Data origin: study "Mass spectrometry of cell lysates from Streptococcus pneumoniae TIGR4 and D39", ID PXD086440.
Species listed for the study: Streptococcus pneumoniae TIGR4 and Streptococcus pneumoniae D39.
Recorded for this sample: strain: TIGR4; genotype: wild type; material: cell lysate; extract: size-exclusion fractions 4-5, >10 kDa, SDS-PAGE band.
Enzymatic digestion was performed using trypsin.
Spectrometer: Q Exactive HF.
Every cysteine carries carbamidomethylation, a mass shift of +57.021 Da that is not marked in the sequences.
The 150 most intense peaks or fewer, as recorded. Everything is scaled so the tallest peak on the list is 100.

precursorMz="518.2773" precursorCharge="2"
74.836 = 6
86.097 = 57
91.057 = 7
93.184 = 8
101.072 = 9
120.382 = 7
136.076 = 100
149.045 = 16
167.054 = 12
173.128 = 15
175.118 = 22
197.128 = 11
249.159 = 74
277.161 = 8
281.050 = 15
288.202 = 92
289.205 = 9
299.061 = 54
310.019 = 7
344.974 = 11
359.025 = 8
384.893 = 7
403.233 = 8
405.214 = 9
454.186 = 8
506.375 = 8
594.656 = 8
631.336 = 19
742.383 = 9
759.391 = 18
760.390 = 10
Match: YIQIDDLR
Conf.: 99%
Formula: C46H74N12O15
Matched intensity: 67%
Bonds covered: 5 of 7
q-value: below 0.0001
Neutral mass: 1034.540 Da
Peak identities:
- 86.097: Imm-L/I
- 101.072: Imm-Q
- 136.076: Imm-Y
- 175.118: y1
- 249.159: a2
- 288.202: y2
- 289.205: y2+i
- 403.233: y3
- 405.214: b3
- 631.336: y5
- 742.383: y6-NH3
- 759.391: y6
- 760.390: y6+i